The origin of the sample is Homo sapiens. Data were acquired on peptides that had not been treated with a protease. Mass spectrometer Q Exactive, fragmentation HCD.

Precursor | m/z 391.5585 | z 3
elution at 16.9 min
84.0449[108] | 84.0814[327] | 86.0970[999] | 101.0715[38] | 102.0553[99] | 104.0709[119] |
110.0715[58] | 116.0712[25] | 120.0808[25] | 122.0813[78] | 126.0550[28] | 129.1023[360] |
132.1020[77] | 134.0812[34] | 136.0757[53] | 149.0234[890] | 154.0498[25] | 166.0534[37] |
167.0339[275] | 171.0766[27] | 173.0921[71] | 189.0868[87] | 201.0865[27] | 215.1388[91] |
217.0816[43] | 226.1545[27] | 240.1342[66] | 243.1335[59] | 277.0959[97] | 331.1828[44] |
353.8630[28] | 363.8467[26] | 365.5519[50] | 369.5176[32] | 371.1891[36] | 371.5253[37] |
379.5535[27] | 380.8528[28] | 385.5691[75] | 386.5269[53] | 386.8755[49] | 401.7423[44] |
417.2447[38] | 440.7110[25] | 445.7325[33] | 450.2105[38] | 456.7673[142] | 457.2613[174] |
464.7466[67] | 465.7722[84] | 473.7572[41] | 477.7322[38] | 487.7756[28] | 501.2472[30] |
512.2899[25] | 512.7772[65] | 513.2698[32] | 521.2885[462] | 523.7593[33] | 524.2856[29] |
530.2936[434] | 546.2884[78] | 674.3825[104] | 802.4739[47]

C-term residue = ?
Leucine or isoleucine (L/I).

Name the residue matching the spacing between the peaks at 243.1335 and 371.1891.
With a residue mass of 128.0586, glutamine (Q) matches the gap of 128.0556.

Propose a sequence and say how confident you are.
IEQKKEREL
P(correct): 99%

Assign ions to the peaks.
84.0449 imm(E-H2O), 84.0814 imm(K-NH3), 86.0970 imm(L/I), 101.0715 imm(Q), 102.0553 imm(E), 132.1020 y1+, 215.1388 a2+, 243.1335 b2+, 353.8630 y8+++, 371.1891 b3+, 401.7423 y6++, 417.2447 y3+, 456.7673 b7++, 457.2613 y7-NH3++, 465.7722 y7++, 512.7772 b8-NH3++, 521.2885 b8++, 530.2936 y8++, 546.2884 y4+, 674.3825 y5+, 802.4739 y6+